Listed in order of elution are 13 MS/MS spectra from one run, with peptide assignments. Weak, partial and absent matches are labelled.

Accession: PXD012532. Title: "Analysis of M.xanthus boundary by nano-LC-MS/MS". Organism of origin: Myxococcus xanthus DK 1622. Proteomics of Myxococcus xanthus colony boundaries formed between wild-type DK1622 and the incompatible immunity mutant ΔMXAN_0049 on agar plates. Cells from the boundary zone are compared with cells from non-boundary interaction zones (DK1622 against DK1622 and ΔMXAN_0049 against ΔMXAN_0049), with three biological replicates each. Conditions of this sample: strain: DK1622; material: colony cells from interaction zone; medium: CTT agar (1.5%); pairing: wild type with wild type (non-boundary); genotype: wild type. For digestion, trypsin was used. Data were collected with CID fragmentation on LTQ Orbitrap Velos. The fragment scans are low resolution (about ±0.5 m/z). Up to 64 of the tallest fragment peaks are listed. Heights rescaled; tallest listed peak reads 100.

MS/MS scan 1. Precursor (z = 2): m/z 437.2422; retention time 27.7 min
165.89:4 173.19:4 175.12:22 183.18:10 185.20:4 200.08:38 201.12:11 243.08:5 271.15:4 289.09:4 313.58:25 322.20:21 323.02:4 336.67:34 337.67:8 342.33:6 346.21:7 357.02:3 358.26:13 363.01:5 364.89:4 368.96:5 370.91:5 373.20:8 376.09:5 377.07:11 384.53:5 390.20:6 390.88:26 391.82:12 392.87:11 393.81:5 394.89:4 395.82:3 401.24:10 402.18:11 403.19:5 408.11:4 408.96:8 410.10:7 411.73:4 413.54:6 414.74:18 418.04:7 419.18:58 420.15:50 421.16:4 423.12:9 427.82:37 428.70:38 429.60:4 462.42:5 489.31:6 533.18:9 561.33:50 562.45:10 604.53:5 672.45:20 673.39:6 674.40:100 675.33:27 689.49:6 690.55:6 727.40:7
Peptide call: AQISQAQK (25%) / AQLSQAQK (25%)
Interpreted peaks (first sequence): y3 (346.21), y5 (561.33), y6 (674.40), b2 (200.08), b7 (727.40), b2-NH3 (183.18), prec-H2O 2+ (427.82), y5 iso1 (562.45), y6 iso1 (675.33)

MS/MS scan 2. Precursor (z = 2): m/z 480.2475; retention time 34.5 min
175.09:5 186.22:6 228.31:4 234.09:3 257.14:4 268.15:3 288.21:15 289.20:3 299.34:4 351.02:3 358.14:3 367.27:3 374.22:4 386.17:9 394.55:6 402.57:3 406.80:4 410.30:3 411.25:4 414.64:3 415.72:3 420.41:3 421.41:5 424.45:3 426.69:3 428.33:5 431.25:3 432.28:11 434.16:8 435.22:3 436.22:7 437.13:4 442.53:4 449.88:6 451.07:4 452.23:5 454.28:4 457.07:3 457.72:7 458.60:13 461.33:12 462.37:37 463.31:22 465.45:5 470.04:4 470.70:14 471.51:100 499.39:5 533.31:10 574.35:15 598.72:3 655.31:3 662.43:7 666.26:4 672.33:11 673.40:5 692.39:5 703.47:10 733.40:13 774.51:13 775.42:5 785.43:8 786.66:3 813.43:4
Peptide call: NAAELSAQR (80%)
Interpreted peaks: y1 (175.09), y3 (374.22), y4 (461.33), y5 (574.35), y6 (703.47), y7 (774.51), b2 (186.22), b3 (257.14), b4 (386.17), b5 (499.39), b8 (785.43), prec-H2O 2+ (471.51), y7 iso1 (775.42)

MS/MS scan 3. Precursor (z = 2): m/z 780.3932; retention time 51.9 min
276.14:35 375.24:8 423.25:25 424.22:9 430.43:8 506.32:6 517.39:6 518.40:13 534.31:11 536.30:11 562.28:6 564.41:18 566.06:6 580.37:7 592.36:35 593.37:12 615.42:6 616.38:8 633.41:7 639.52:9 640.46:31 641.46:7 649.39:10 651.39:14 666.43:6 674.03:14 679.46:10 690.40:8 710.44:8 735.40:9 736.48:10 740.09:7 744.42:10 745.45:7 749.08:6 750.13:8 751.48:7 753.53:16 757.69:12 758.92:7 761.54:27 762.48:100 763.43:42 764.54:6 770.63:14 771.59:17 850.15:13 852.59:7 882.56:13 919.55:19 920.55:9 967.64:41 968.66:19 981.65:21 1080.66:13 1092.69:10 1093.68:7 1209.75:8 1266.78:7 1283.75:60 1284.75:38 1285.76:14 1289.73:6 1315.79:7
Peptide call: unassigned

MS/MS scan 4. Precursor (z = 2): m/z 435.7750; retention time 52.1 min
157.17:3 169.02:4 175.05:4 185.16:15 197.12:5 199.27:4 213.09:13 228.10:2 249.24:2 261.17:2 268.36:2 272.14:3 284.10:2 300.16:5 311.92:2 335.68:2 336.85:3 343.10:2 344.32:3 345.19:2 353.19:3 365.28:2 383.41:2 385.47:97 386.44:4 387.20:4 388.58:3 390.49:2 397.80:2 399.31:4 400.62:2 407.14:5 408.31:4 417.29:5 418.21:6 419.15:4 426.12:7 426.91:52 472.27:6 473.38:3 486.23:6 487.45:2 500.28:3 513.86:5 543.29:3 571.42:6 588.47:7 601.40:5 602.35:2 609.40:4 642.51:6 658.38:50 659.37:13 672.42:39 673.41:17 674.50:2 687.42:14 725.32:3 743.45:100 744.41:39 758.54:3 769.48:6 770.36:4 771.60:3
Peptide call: VLADLLAR (30%) / VLATLTPR (5%)
Interpreted peaks (first sequence): y1 (175.05), y4 (472.27), y6 (658.38), b2 (213.09), b3 (284.10), b4 (399.31), a2 (185.16), prec-H2O 2+ (426.91), y6 iso1 (659.37)

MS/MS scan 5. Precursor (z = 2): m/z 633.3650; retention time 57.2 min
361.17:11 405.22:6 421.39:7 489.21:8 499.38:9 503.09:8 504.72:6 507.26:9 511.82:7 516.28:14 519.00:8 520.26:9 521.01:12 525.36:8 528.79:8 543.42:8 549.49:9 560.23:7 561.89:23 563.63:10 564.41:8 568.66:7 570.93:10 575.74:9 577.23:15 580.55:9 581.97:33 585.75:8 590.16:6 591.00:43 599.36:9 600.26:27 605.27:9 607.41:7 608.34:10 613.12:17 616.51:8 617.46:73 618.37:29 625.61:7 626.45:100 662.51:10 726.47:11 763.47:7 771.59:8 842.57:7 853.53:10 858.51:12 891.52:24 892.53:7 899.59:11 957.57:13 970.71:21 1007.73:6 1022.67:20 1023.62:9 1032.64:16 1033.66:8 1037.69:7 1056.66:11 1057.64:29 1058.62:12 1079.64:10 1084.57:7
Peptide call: no reliable match

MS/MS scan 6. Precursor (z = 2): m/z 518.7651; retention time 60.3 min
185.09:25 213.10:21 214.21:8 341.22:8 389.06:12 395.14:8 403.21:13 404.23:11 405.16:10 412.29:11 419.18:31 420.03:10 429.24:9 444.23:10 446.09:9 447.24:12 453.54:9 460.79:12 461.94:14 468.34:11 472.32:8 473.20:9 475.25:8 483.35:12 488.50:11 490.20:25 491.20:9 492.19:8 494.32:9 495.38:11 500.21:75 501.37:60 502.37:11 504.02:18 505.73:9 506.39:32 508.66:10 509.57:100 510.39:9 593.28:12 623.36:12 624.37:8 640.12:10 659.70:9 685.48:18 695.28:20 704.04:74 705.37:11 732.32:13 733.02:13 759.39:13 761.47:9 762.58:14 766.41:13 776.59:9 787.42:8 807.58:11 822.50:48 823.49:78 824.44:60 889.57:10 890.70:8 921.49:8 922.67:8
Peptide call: no confident match

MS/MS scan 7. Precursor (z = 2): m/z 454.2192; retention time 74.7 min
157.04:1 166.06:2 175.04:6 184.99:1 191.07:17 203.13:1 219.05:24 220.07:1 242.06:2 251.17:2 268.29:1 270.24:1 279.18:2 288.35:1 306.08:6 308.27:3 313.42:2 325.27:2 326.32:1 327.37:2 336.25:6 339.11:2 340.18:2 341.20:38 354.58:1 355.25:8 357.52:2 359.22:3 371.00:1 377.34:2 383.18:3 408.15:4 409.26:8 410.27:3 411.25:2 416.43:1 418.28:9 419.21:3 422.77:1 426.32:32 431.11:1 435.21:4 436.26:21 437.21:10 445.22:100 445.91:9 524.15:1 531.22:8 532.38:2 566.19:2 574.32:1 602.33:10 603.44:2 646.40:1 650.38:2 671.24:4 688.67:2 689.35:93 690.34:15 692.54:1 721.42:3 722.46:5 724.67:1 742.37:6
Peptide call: AM[+15.9949]SALNER (70%)
Interpreted peaks: y1 (175.04), y3 (418.28), y4 (531.22), y5 (602.33), y6 (689.35), b2 (219.05), b3 (306.08), y6-H2O (671.24), b4-H2O (359.22), a2 (191.07), prec-H2O 2+ (445.22), y3 iso1 (419.21), y4 iso1 (532.38), y5 iso1 (603.44), y6 iso1 (690.34)

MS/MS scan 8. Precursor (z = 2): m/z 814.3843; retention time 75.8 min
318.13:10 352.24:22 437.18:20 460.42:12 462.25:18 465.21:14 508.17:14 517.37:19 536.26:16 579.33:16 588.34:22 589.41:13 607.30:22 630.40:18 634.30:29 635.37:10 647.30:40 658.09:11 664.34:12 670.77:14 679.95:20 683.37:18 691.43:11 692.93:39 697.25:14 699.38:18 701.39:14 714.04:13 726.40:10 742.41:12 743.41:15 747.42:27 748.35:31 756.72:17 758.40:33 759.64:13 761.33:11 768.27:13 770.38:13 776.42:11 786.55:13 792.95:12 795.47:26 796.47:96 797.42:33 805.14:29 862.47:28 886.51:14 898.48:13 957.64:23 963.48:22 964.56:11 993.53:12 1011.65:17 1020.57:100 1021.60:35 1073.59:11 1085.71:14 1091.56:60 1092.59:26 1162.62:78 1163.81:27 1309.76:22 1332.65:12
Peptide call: unidentified

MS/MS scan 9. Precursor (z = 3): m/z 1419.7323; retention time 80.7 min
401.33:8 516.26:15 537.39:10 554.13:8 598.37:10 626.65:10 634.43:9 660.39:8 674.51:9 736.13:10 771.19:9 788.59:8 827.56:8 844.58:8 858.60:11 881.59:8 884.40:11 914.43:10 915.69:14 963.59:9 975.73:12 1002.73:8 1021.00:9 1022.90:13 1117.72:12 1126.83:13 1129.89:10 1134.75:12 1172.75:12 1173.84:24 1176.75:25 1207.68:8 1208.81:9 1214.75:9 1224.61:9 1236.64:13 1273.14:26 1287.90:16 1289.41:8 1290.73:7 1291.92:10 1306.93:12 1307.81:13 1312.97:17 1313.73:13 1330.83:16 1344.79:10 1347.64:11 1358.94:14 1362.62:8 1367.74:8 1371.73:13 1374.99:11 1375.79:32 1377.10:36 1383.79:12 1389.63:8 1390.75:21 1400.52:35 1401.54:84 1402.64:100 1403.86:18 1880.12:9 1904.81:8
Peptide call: none found

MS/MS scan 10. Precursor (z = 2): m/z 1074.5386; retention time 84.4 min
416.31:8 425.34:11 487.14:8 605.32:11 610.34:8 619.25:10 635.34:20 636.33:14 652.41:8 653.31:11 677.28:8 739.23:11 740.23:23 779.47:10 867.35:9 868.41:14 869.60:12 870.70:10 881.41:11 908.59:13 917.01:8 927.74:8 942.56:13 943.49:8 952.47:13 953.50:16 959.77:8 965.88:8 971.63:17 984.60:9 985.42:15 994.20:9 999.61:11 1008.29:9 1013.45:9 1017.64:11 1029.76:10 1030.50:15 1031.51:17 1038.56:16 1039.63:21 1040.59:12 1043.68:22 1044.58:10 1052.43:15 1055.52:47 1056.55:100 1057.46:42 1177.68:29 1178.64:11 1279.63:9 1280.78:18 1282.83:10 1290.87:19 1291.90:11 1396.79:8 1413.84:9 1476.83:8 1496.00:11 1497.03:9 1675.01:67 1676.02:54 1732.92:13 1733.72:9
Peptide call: DETKPTWIVGLEYEAPTAK (90%)
Elemental formula: C98H150N22O32
Species: Myxococcus xanthus
Interpreted peaks: y4 (416.31), y7 (779.47), y8 (908.59), y11 (1177.68), y12 (1290.87), y13 (1476.83), y13 2+ (739.23), y15 (1675.01), b8 (971.63), b15 (1732.92), b8-H2O (953.50), y11 iso1 (1178.64), y12 iso1 (1291.90), y15 iso1 (1676.02), b15 iso1 (1733.72)

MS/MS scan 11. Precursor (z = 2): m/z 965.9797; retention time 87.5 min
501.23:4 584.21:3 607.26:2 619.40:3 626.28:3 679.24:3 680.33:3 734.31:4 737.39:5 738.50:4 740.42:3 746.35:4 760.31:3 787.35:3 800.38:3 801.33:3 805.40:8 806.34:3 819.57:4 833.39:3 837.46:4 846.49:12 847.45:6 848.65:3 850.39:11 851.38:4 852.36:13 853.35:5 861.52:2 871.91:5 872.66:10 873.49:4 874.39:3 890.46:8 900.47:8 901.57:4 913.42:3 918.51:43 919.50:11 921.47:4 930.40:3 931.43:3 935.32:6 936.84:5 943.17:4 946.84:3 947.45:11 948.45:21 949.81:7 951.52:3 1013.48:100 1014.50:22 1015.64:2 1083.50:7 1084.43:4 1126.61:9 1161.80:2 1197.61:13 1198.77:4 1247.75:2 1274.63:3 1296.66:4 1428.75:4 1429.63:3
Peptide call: WLGDYVALPPSEDELAR (90%)
Elemental formula: C88H131N21O28
Species: Myxococcus xanthus
Interpreted peaks: y9 (1013.48), y10 (1126.61), y11 (1197.61), y12 (1296.66), b6 (734.31), b7 (805.40), b8 (918.51), b7-H2O (787.35), b8-H2O (900.47), a5 (607.26), a8 (890.46), b7 iso1 (806.34), b8-H2O iso1 (901.57), b8 iso1 (919.50), y9 iso1 (1014.50), y11 iso1 (1198.77)

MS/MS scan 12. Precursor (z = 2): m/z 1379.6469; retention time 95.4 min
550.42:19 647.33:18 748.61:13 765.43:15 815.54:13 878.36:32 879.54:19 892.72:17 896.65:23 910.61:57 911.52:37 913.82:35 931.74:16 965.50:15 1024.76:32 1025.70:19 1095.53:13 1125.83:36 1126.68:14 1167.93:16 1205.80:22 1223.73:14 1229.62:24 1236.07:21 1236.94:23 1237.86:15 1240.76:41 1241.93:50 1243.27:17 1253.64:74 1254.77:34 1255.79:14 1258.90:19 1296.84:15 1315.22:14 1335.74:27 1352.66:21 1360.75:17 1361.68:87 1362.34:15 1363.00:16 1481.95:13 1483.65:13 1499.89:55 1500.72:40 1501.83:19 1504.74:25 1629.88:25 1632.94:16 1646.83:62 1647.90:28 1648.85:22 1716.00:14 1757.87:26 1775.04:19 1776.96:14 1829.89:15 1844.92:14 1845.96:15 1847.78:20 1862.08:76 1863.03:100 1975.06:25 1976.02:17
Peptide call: no reliable match

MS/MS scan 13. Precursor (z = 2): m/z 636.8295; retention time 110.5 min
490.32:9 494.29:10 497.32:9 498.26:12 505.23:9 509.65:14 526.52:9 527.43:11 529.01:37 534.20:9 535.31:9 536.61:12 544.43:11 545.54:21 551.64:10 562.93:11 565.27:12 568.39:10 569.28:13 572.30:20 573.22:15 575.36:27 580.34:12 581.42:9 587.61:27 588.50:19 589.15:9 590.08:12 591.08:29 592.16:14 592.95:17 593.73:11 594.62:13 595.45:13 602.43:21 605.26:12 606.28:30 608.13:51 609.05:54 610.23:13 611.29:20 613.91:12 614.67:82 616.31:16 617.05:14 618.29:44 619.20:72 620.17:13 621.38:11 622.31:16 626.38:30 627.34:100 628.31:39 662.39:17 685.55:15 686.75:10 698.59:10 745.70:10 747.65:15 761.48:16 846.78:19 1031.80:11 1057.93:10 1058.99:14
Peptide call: none found